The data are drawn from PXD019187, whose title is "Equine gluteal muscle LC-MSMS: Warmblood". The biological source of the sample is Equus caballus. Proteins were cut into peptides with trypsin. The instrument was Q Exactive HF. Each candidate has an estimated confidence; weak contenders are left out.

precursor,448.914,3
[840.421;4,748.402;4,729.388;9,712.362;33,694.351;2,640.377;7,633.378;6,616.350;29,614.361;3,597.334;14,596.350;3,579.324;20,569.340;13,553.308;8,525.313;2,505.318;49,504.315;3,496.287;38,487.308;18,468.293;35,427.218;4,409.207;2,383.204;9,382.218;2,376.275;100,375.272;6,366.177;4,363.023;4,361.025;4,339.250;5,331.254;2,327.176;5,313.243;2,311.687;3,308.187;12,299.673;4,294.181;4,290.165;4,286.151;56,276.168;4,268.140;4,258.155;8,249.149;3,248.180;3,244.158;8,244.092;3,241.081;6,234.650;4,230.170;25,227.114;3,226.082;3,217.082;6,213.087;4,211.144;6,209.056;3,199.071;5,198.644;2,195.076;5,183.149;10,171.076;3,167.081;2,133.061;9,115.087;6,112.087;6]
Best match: [Acetyl]-SRPLTDQEK[TMT6plex], probability 0.99
Modified residues: acetylation on the N-terminus and a TMT 6/10/11-plex tag on K9; Theoretical neutral mass: 1343.7248 Da; Share of listed intensity explained: 80%; Protein match: Alpha-1,4 glucan phosphorylase (PYGM, B9A9U9); Protein positions: 2-10; Order taken from the database: S1-R2
Assigned peaks:
[840.421;4 b7,748.402;4 y4,729.388;9 ?,712.362;33 b6,694.351;2 b6-H2O,640.377;7 ?,633.378;6 y3,616.350;29 y3-NH3,614.361;3 ?,597.334;14 b5,596.350;3 ?,579.324;20 b5-H2O,569.340;13 a5,553.308;8 ?,525.313;2 ?,505.318;49 y2,504.315;3 ?,496.287;38 b4,487.308;18 y2-H2O,468.293;35 a4,427.218;4 PLTD internal,409.207;2 ?,383.204;9 b3,382.218;2 ?,376.275;100 y1,375.272;6 ?,366.177;4 b3-NH3,363.023;4 ?,361.025;4 ?,339.250;5 ?,331.254;2 ?,327.176;5 ?,313.243;2 ?,311.687;3 ?,308.187;12 y3-H2O^2+,299.673;4 ?,294.181;4 ?,290.165;4 b5-H2O^2+,286.151;56 b2,276.168;4 ?,268.140;4 b2-H2O,258.155;8 a2,249.149;3 ?,248.180;3 ?,244.158;8 y2-H2O^2+,244.092;3 DQ internal,241.081;6 ?,234.650;4 ?,230.170;25 tag ion,227.114;3 ?,226.082;3 ?,217.082;6 TD internal,213.087;4 ?,211.144;6 PL internal,209.056;3 ?,199.071;5 TD-H2O internal,198.644;2 ?,195.076;5 ?,183.149;10 PL-CO internal,171.076;3 ?,167.081;2 ?,133.061;9 ?,115.087;6 ?,112.087;6 imm. R-NH3]